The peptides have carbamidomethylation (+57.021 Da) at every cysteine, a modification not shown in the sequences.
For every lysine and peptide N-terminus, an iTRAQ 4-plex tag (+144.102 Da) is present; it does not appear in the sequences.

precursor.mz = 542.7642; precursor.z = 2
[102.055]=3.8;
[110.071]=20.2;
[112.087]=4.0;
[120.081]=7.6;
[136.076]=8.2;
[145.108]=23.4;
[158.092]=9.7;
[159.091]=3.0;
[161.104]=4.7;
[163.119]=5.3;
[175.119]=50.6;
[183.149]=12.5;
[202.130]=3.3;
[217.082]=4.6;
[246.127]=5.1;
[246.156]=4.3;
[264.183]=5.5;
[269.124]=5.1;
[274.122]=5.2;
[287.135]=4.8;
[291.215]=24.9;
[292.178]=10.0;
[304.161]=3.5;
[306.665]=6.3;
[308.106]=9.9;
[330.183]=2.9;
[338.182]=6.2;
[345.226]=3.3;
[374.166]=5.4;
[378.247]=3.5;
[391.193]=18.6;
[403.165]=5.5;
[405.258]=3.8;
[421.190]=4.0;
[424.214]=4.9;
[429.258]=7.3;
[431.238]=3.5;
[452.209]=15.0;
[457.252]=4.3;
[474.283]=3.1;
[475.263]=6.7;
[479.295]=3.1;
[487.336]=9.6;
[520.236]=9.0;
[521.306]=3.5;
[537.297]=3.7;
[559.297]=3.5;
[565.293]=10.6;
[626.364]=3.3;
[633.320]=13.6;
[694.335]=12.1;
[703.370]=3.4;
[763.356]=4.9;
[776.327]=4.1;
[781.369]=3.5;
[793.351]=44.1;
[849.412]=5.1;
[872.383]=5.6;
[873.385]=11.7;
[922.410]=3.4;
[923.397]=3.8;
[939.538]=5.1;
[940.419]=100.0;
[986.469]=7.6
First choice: FCLESER
P(correct): 99%
PTMs: only the fixed ones
Theoretical neutral mass: 1083.5141 Da
Precursor error: -0.2 ppm
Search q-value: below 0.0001
Order taken from the database: none
Matched peaks: 102.055 E immonium, 112.087 R-NH3 immonium, 120.081 F immonium, 145.108 tag ion, 158.092 y_1-NH3, 175.119 y_1, 264.183 a_1, 287.135 y_2-NH3, 292.178 b_1, 304.161 y_2, 374.166 y_3-NH3, 391.193 y_3, 403.165 internal CLE, 424.214 a_2, 452.209 b_2, 520.236 y_4, 537.297 a_3, 565.293 b_3, 633.320 y_5, 694.335 b_4, 763.356 b_5-H2O, 776.327 y_6-NH3, 781.369 b_5, 793.351 y_6

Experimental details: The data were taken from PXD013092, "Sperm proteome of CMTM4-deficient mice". Origin (species): Mus musculus. Experimental condition: material: sperm; itraq mix: Cmtm4 knockout and wild type. Digestion protease: trypsin. Data acquired on Q Exactive.